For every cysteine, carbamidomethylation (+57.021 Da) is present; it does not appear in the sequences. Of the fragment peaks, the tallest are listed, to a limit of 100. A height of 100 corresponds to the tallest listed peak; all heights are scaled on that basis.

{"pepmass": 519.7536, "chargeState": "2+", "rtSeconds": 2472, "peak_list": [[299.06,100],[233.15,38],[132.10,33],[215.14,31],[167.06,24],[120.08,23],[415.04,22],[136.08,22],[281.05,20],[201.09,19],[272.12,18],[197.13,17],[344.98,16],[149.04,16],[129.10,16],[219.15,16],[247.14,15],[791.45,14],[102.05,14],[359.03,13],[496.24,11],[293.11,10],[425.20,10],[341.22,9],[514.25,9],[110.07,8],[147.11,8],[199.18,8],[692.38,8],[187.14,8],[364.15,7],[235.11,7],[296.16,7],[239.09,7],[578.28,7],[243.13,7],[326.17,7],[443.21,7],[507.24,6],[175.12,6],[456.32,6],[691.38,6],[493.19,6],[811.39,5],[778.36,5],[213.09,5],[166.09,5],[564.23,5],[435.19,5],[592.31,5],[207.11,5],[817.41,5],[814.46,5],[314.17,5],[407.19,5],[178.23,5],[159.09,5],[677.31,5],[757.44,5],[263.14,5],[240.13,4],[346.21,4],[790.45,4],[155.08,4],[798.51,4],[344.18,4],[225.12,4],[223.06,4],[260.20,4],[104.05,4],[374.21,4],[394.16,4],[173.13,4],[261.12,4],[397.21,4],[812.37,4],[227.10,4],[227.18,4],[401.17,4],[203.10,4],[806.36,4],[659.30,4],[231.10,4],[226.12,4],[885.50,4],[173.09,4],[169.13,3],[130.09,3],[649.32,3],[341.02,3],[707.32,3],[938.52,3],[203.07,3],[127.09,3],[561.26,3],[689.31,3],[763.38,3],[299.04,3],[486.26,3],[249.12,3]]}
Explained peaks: 102.05 -> a(1), 132.10 -> y(1), 136.08 -> imm(Y), 215.14 -> a(2), 225.12 -> b(2)-H2O, 233.15 -> y(2), 243.13 -> b(2), 272.12 -> int(AEA), 296.16 -> b(3)-H2O, 314.17 -> b(3), 344.18 -> y(3)-H2O, 364.15 -> int(EAY), 394.16 -> int(YET), 425.20 -> b(4)-H2O, 435.19 -> int(AEAY), 443.21 -> b(4), 486.26 -> a(5), 493.19 -> int(EAYE), 496.24 -> b(5)-H2O, 507.24 -> y(4)-H2O, 514.25 -> b(5), 578.28 -> y(5)-H2O, 649.32 -> a(6), 659.30 -> b(6)-H2O, 677.31 -> b(6), 707.32 -> y(6)-H2O, 778.36 -> y(7)-H2O, 806.36 -> b(7)
Call: EIAEAYETL
Chance of being right: 0.99
Modified residues: none | Elemental formula: C46H71N9O18 | Precursor mass error: +0.9 ppm | Intensity explained: 32% | Neutral mass: 1037.493 Da | Specificity: one end was not made by the enzyme

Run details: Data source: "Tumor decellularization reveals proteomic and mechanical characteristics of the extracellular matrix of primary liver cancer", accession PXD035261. Taxon: Homo sapiens. Protease: trypsin. Fragmentation by HCD; spectra measured on Orbitrap Fusion Lumos.